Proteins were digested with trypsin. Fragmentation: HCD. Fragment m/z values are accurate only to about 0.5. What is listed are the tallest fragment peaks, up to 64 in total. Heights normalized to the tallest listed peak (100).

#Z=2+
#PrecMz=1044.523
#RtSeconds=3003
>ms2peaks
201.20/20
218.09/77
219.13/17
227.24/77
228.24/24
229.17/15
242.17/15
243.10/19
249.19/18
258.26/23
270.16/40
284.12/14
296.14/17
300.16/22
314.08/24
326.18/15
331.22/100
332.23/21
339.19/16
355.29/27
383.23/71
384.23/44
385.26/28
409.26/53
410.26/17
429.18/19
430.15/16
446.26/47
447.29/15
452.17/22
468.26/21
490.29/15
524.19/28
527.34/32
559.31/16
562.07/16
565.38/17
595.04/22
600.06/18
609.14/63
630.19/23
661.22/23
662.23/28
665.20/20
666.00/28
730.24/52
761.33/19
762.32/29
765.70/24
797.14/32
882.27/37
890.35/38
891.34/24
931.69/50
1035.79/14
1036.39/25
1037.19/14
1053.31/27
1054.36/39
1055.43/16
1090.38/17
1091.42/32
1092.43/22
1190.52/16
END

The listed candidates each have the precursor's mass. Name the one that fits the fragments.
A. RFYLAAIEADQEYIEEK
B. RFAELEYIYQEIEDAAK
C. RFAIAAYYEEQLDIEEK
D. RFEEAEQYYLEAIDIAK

D
In terms of matched b and y ions, the counts are 3 for A, 2 for B, 4 for C and 16 for D.

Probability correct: 0.99
What each peak is:
mz,ion
218.09,y2
331.22,y3
429.18,y4-NH3
446.26,y4
447.29,y4 M+1
527.34,b8 2+
559.31,y5
762.32,b6
890.35,b7
891.34,b7 M+1
1036.39,b8-NH3
1037.19,b8-NH3 M+1
1053.31,b8